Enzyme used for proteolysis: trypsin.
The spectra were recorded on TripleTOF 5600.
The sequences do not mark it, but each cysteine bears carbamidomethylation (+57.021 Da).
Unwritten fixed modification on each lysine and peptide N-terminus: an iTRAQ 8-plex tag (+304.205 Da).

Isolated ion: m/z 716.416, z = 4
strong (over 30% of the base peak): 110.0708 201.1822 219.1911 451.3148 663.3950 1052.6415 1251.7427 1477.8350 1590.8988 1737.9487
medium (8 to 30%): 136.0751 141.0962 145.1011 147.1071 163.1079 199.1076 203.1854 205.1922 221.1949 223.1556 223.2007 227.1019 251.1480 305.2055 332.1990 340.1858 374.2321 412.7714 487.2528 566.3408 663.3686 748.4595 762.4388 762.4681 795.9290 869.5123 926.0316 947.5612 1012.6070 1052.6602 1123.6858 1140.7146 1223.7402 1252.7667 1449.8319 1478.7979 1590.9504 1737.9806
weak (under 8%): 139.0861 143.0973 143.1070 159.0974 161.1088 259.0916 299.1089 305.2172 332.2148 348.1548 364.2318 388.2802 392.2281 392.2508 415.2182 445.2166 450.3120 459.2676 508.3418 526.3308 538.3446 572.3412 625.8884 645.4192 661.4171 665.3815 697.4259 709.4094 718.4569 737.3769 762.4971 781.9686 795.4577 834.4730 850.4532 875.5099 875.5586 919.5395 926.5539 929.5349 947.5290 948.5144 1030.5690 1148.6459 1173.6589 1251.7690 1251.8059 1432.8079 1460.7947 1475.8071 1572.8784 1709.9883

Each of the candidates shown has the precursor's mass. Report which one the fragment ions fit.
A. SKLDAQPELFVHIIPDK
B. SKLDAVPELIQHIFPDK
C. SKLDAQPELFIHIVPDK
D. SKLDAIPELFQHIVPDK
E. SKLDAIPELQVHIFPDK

C, which is SKLDAQPELFIHIVPDK. Matched b and y fragment ions: 13 for A, 8 for B, 17 for C, 12 for D and 8 for E.

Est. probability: 0.99
Fragment assignments: 451.31 = y1, 566.34 = y2, 663.40 = y3, 332.20 = y3^2+, 762.47 = y4, 875.56 = y5, 1012.61 = y6, 392.25 = b1, 412.77 = b2^2+, 1052.66 = b4, 1123.69 = b5, 1251.74 = b6, 1477.84 = b8, 1590.95 = b9, 1737.98 = b10, 869.51 = b10^2+, 926.03 = b11^2+, 663.37 = b12^3+, 1460.79 = b8-NH3, 1709.99 = a10, 199.11 = int(PE-CO), 223.16 = int(IH-CO), 227.10 = int(PE), 251.15 = int(IH), 340.19 = int(PEL), 364.23 = int(IHI), 487.25 = int(PELF), 661.42 = int(KLD), 110.07 = imm. H